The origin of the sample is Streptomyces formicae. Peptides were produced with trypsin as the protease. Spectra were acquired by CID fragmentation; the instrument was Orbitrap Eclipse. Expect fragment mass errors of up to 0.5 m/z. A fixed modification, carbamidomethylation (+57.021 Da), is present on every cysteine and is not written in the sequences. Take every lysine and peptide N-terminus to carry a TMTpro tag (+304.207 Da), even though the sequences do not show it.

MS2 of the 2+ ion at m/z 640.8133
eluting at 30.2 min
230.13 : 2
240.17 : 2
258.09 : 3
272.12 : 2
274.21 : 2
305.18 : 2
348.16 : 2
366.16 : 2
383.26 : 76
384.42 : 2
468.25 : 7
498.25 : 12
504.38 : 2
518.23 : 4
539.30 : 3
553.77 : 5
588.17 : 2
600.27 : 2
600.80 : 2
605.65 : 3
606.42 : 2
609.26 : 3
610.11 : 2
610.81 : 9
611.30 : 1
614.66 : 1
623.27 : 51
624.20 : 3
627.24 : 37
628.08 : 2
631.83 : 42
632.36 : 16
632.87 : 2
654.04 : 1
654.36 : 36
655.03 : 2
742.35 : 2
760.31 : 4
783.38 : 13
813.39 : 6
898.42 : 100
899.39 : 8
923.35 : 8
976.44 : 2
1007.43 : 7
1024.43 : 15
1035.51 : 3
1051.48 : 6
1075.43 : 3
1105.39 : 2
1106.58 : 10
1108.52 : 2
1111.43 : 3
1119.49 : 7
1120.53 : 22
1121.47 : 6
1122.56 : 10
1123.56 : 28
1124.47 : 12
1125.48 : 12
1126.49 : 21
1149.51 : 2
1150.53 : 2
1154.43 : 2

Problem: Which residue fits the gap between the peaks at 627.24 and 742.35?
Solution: A difference of 115.11 is observed; it matches aspartate (D), residue mass 115.03.

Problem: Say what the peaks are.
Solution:
* 898.42 = b5
* 383.26 = y3
* 631.83 = precursor-H2O++
* 627.24 = y5
* 654.36 = b3
* 783.38 = b4
* 498.25 = y4
* 1106.58 = b7
* 899.39 = b5 isotope
* 1007.43 = a6
* 468.25 = b1
* 813.39 = y7
* 553.77 = b7++
* 539.30 = b2
* 609.26 = y5-H2O
* 1035.51 = b6
* 628.08 = y5 isotope
* 742.35 = y6
* 384.42 = y3 isotope

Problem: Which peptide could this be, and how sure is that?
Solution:
* YADEDHAR: very high, 99%

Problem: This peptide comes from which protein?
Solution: Chaperone protein DnaK (dnaK, A0A291QBS4), residues 493 to 500.